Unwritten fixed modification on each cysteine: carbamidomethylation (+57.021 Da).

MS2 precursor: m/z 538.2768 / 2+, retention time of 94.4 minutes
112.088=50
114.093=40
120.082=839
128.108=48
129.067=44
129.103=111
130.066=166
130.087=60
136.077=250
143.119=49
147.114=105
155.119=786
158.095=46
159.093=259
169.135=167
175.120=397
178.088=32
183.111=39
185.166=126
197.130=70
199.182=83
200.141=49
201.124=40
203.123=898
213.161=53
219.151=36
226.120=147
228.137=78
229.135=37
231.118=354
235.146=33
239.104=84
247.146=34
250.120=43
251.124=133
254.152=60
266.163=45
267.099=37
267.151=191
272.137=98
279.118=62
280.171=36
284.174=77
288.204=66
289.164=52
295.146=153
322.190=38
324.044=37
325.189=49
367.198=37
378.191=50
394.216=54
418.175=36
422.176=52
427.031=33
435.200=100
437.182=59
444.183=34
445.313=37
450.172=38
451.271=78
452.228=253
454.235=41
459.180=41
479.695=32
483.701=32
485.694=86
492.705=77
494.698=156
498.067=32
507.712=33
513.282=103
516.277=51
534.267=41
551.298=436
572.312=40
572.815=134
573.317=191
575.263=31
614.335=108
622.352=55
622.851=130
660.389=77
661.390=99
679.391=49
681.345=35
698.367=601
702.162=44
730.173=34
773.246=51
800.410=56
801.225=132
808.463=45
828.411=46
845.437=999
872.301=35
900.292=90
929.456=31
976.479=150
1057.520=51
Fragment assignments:
845.437  y6
203.123  a2
120.082  imm. F
698.367  y5
551.298  y4
175.120  y1
231.118  b2
452.228  y3
136.077  imm. Y
267.151  FF-CO internal
295.146  FF internal
976.479  y7
251.124  MF-CO internal
435.200  y3-NH3
272.137  y2-NH3
279.118  MF internal
394.216  FFV internal
289.164  y2
112.088  imm. R-NH3
378.191  b3
158.095  y1-NH3
828.411  y6-NH3
534.267  y4-NH3
219.151  FV-CO internal
681.345  y5-NH3
247.146  FV internal
Top hit: VMFFVYNR - secure, 99%
PTMs: none
Chemical formula: C52H74N12O11S
Calculated monoisotopic mass: 1074.5321 Da
Precursor error: +6.5 ppm
Backbone bonds with an ion: 7 of 7
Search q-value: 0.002
Precursor neutral mass: 1074.539 Da
Cleavage: one end was not made by the enzyme

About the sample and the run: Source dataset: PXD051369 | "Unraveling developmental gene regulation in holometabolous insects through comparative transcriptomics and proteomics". The specimen is from Bombyx mori. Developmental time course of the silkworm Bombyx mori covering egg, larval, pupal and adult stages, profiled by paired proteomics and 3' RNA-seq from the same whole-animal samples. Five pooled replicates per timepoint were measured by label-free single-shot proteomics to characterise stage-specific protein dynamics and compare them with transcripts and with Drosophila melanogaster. Sample details: material: whole animal; time: egg, freshly laid (white); stage: egg. Protease: trypsin. Spectra were recorded on Orbitrap Exploris 480 using HCD fragmentation.